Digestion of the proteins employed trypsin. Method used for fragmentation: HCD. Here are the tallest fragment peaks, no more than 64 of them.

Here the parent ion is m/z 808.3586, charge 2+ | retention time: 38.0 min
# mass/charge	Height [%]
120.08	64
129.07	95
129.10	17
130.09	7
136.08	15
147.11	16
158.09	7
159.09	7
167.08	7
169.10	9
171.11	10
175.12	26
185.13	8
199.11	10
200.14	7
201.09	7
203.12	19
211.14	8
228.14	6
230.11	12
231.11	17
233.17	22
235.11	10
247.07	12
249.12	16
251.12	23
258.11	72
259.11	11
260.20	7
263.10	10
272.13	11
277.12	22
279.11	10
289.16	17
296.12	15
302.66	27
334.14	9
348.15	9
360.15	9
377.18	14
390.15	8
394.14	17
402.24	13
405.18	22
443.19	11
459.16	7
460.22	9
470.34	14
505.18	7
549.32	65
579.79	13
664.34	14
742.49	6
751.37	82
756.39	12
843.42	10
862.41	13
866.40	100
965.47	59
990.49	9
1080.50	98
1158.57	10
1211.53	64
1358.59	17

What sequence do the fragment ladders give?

At charge 2+, a precursor m/z of 808.3586 gives a neutral mass of 1614.703 Da.

For the y series, read from the C-terminus and start from water plus a proton (19.018):
y1 175.12: +156.10 = R
y2 289.16: +114.04 = N
y3 402.24: +113.08 = L/I
y4 549.32: +147.08 = F
y5 664.34: +115.02 = D
y6 751.37: +87.03 = S
y7 866.40: +115.03 = D
y8 965.47: +99.07 = V
y9 1080.50: +115.03 = D
y10 1211.53: +131.03 = M
The last y ion falls 404.18 short of MH+, which corresponds to a gap (residues unknown)

b ladder as read from the N-terminus, with a proton (1.007) as the base:
b 129.07: +128.06 = a gap consistent with Q, or A + G
b 258.11: +129.04 = E
b 405.18: +147.07 = F

The steps fix [gap 128.06]EFMDVDSDFLNR, where a mass stands for residues that they leave open. L = Leu or Ile.

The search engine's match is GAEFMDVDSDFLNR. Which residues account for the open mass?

- GA: calculated 128.059, observed 128.06
Total: 1614.698 Da calculated, 1614.703 Da from the precursor.

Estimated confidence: 0.99
Peaks accounted for: {"imm(F)": 120.08, "b(2)": 129.07, "y(1)-NH3": 158.09, "y(1)": 175.12, "int LN-CO": 200.14, "int AE": 201.09, "int LN": 228.14, "a(3)": 230.11, "int DF-CO": 235.11, "int MD": 247.07, "int EF-CO": 249.12, "int FM-CO": 251.12, "b(3)": 258.11, "int EF-H2O": 259.11, "int DF": 263.10, "y(2)-NH3": 272.13, "int EF": 277.12, "int FM": 279.11, "y(2)": 289.16, "int AEF": 348.15, "a(4)": 377.18, "int FMD": 394.14, "y(3)": 402.24, "b(4)": 405.18, "y(4)": 549.32, "y(5)": 664.34, "y(6)": 751.37, "y(7)": 866.40, "y(8)": 965.47, "y(9)": 1080.50, "y(10)": 1211.53}